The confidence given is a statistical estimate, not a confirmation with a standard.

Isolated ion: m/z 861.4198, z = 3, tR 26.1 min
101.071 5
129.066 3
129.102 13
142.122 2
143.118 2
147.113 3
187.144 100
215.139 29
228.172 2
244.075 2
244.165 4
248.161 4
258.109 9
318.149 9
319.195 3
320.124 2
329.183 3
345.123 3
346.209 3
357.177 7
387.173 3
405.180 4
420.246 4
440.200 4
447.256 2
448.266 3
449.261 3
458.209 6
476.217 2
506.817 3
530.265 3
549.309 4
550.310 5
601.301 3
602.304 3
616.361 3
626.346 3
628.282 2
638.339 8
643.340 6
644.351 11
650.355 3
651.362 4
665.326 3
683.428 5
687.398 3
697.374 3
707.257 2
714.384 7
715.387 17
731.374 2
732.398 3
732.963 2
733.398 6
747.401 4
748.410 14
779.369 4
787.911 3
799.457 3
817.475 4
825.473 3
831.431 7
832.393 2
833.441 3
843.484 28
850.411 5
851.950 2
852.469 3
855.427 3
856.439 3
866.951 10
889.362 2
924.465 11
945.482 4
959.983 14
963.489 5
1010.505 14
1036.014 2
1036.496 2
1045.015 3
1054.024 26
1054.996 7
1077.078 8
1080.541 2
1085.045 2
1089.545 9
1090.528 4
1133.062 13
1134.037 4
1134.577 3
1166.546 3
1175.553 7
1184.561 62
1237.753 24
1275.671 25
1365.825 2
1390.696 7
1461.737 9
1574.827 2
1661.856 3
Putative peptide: TICSASTADASIADPSKLANC[+71.0371]ATATK
Estimated confidence: moderate
Next best: none close
Peak assignments: y1 at 147.113, y2 at 248.161, y3 at 319.195, y4 at 420.246, y6 at 665.326, y7 at 779.369, y8 at 850.411, y9 at 963.489, y12 at 1275.671, y12^2+ at 638.339, y13 at 1390.696, y14 at 1461.737, y14^2+ at 731.374, y15 at 1574.827, y15^2+ at 787.911, y16 at 1661.856, y16^2+ at 831.431, y17^2+ at 866.951, y18^2+ at 924.465, y19^2+ at 959.983, y20^2+ at 1010.505, y21^2+ at 1054.024, y22^2+ at 1089.545, y23^2+ at 1133.062, y24^2+ at 1184.561, b2 at 215.139, b3 at 318.149, b4 at 405.180, b5 at 476.217, y1-18 at 129.102, y8-18 at 832.393, y9-18 at 945.482, y21-18^2+ at 1045.015, y22-18^2+ at 1080.541, y24-18^2+ at 1175.553, b4-18 at 387.173, b5-18 at 458.209, a2 at 187.144, parent-18^3+ at 855.427, int(ADA) at 258.109

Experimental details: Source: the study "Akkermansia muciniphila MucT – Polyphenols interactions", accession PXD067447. This one is from Akkermansia muciniphila ATCC BAA-835. Experimental condition: strain: MucT (ATCC BAA-835); material: cells; medium: basal medium; treatment: vehicle control; time: 21 h. The protease here was trypsin. Mass spectrometer: Orbitrap Exploris 480. Fragmentation method: HCD.